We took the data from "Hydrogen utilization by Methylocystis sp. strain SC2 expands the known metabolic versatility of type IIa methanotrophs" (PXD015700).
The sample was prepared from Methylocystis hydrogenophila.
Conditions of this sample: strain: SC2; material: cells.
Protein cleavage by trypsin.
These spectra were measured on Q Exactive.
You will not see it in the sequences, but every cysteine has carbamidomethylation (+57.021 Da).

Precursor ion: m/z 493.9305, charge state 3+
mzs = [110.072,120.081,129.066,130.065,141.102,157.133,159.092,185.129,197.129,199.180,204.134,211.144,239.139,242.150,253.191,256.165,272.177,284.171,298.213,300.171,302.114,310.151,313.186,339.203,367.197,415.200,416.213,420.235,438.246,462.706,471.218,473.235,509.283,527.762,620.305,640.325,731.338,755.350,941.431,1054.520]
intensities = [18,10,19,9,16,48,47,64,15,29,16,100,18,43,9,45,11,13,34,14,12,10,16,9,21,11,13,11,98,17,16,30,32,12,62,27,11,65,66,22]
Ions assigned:
- imm(H), 110.072
- b(2), 129.066
- internal AL-CO, 157.133
- imm(W), 159.092
- internal AL, 185.129
- b(3), 242.150
- internal ALA, 256.165
- internal LW-CO, 272.177
- y(2), 284.171
- internal LAL, 298.213
- internal LW, 300.171
- internal WD, 302.114
- b(4), 313.186
- internal LWD, 415.200
- y(4)-H2O, 420.235
- y(4), 438.246
- y(8)-NH3++, 462.706
- y(8)++, 471.218
- y(5), 509.283
- y(9)++, 527.762
- y(6), 640.325
- y(7), 755.350
- y(8), 941.431
- y(9), 1054.520
Suggested sequence: GALALLWDMAPGHK 99%
Mods: none; Calculated monoisotopic mass: 1478.7704 Da; Bonds covered: 10 of 13; Precursor neutral mass: 1478.770 Da; Residues the ladder does not order: G1-A2, P11-G12, H13-K14